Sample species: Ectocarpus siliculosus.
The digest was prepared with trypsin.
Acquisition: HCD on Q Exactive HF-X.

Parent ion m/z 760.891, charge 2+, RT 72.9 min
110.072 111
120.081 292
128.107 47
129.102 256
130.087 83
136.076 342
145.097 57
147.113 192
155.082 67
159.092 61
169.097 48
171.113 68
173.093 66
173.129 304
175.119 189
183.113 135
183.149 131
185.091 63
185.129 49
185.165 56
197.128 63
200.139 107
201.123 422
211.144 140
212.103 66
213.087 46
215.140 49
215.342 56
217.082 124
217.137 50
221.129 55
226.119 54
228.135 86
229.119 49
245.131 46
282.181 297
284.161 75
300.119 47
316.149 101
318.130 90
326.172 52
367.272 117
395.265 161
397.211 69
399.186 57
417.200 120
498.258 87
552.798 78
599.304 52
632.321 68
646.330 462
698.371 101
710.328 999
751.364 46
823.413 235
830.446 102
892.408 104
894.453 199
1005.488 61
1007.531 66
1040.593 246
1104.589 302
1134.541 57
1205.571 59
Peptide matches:
1) VTTDPLAIPFSM[+15.9949]GR - confident
Chemical formula: C67H109N17O21S; Calculated monoisotopic mass: 1519.7705 Da; Bond coverage: 7 of 13; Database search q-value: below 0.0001; Organism: Ectocarpus siliculosus
Peak annotations: 120.081 = imm F; 173.129 = a2; 175.119 = y1; 183.113 = b2-H2O; 183.149 = PL-CO internal; 185.091 = DP-CO internal; 185.129 = LA internal; 201.123 = b2; 211.144 = PL internal; 213.087 = DP internal; 217.082 = TD internal; 245.131 = PF internal; 282.181 = PLA internal; 284.161 = b3-H2O; 300.119 = TTD-H2O internal; 318.130 = TTD internal; 326.172 = DPL internal; 395.265 = PLAI internal; 397.211 = DPLA internal; 399.186 = b4-H2O; 417.200 = b4; 552.798 = y10++; 646.330 = y6-CH4SO; 698.371 = b7; 710.328 = y6; 823.413 = y7; 894.453 = y8; 1007.531 = y9; 1040.593 = y10-CH4SO; 1104.589 = y10